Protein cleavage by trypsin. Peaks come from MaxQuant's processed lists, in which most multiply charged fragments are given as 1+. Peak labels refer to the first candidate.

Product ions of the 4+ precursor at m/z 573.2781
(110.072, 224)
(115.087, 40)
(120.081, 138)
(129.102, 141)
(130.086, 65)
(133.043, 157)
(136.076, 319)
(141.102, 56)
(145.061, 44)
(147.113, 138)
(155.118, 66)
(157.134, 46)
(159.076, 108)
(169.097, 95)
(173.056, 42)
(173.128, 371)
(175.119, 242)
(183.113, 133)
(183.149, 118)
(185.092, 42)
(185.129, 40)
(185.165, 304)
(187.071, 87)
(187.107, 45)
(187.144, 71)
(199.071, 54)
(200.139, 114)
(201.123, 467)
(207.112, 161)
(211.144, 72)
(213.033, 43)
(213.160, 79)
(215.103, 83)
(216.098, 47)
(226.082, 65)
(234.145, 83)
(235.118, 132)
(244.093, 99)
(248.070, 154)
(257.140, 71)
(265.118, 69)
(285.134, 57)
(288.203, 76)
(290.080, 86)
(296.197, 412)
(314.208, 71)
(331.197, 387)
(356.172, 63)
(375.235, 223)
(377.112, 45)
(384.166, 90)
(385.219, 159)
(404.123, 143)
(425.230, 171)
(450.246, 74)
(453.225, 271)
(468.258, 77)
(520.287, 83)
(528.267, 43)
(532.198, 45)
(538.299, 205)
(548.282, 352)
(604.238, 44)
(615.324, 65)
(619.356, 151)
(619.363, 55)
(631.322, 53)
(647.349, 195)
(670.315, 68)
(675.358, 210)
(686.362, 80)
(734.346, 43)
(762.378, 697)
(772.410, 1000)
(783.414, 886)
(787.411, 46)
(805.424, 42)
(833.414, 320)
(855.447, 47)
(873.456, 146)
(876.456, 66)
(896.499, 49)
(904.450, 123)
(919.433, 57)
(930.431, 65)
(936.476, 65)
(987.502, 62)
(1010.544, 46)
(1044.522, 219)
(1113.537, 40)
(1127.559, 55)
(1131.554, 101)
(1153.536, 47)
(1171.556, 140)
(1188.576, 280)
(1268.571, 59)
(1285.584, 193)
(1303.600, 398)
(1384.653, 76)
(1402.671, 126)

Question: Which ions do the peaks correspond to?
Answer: {"110.072": "imm H", "120.081": "imm F", "129.102": "y1-H2O", "130.086": "y1-NH3", "133.043": "imm C(cam)", "136.076": "imm Y", "147.113": "y1", "234.145": "y2", "331.197": "y3", "356.172": "int(AFH)", "377.112": "int(SC(+57.02)E)", "385.219": "b3", "404.123": "int(C(+57.02)EN)", "450.246": "y4-H2O", "453.225": "int(PAFH)", "468.258": "y4", "520.287": "a4", "548.282": "b4", "615.324": "y5", "619.356": "a5", "647.349": "b5", "686.362": "y6", "762.378": "b6", "783.414": "y7", "805.424": "a7", "833.414": "b7", "876.456": "a8", "896.499": "y8", "904.450": "b8", "1010.544": "y9"}

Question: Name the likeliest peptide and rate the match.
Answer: IRDYVDAASC(+57.02)ENLPAFHPSK (99%)

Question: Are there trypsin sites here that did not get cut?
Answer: 1 in total, after R2.

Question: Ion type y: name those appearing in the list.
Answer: y1, y2, y3, y4, y5, y6, y7, y8 and y9.